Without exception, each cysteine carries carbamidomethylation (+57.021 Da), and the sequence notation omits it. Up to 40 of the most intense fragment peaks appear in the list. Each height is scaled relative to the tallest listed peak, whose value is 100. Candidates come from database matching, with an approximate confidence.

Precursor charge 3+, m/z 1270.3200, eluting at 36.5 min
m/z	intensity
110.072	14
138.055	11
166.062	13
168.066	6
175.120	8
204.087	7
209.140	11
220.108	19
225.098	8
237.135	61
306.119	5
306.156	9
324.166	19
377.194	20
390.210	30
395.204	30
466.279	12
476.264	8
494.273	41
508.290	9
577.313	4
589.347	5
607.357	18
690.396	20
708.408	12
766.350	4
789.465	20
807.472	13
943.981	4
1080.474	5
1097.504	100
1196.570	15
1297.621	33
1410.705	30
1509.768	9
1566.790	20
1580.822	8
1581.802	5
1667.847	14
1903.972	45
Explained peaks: 175.120 -> y1 +R, 390.210 -> y3 +SQ, 766.350 -> y6 +FND, 1097.504 -> y9 +PAY, 1196.570 -> y10 +V, 1297.621 -> y11 +T, 1410.705 -> y12 +I, 1509.768 -> y13 +V, 1580.822 -> y14 +A, 1667.847 -> y15 +S, 1903.972 -> y17 +VH, 1080.474 -> y9-17, 943.981 -> y17-17^2, 209.140 -> internal VH-28, 225.098 -> internal HS, 237.135 -> internal VH, 306.156 -> internal VHS-18, 324.166 -> internal VHS, 395.204 -> internal VHSA, 110.072 -> Imm-H
Top hit: (+42.01)-MVLTKMKEIAEAYLGGKVHSAVITVPAYFNDSQR, 0.90
Theoretical neutral mass: 3807.9692 Da | Mass error: -8.1 ppm | Explained intensity: 63% | Bond coverage: 11 of 33 | Measured neutral mass: 3807.938 Da | Stretches of unproven order: M1-K17, V18-H19, P26-Y28, F29-D31, S32-Q33

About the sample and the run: Derived from Homo sapiens. Sample details: material: ejaculated spermatozoa. These are HCD spectra.